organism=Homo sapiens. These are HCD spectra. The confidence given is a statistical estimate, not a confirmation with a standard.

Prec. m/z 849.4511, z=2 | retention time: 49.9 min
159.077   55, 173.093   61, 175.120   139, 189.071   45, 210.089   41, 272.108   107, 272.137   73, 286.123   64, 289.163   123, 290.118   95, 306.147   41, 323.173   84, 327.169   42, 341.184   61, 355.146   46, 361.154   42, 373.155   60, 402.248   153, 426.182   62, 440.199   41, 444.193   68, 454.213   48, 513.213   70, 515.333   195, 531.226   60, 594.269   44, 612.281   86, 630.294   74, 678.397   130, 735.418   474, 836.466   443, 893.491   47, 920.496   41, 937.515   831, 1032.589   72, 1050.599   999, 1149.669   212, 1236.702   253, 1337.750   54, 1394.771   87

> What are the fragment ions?
y1 at 175.120, y2 at 289.163, y3 at 402.248, y4 at 515.333, y5 at 678.397, y6 at 735.418, y7 at 836.466, y8 at 937.515, y9 at 1050.599, y10 at 1149.669, y11 at 1236.702, y12 at 1337.750, y13 at 1394.771, b2 at 173.093, b4 at 361.154, y2-NH3 at 272.137, y8-NH3 at 920.496, y9-H2O at 1032.589, b3-H2O at 286.123, b5-H2O at 444.193, b6-H2O at 531.226, b7-H2O at 630.294, int(GT) at 159.077, int(MG) at 189.071, int(TMG-H2O) at 272.108, int(TMG) at 290.118

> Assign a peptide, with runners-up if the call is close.
* ATMGTSVLTTGYLLNR: 99%

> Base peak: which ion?
The identity of the m/z 1050.599 peak is y9: the last 9 residues (LTTGYLLNR), charge 1+.

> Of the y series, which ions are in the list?
y1, y2, y3, y4, y5, y6, y7, y8, y9, y10, y11, y12 and y13.

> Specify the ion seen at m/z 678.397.
Identity of m/z 678.397: y5 - the last 5 residues (YLLNR), charge 1+.